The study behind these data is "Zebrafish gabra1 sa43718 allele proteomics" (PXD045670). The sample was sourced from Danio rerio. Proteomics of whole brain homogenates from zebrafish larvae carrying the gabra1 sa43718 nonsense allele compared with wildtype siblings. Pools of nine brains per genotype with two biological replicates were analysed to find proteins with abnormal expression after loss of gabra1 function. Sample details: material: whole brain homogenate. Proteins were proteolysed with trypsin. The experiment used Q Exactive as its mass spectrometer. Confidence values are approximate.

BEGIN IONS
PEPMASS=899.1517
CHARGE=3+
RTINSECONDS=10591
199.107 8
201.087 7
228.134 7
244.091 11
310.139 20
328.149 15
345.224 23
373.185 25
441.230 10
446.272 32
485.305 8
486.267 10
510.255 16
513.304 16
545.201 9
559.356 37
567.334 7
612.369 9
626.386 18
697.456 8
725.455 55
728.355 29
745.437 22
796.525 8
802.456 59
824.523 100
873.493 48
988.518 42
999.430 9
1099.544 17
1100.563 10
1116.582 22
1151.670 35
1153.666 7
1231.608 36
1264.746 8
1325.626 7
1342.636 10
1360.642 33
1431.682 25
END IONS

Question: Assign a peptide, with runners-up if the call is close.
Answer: KGDIVLVVPTELAEDQDAGWLTGIR
Match probability: 99%
Runners-up: nothing close

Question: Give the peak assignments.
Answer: 824.52 b8 | 802.46 y7 | 725.46 b7 | 873.49 y8 | 988.52 y9 | 559.36 y5 | 1231.61 y11 | 1151.67 b11 | 1360.64 y12 | 446.27 y4 | 1431.68 y13 | 345.22 y3 | 1116.58 y10 | 745.44 y6 | 310.14 internal PTE-18 | 626.39 b6 | 1099.54 y10-17 | 513.30 b5 | 328.15 internal PTE | 244.09 internal DQ | 1342.64 y12-18 | 1264.75 b12 | 485.31 a5 | 199.11 b4-17^2+ | 796.53 a8 | 697.46 a7 | 567.33 b11-18^2+ | 201.09 internal AE

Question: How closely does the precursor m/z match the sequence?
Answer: By calculation the m/z is 899.1482, which means an error of +3.9 ppm.

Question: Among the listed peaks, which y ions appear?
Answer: y3, y4, y5, y6, y7, y8, y9, y10, y11, y12 and y13.

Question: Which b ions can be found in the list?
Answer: b5, b6, b7, b8, b11 and b12.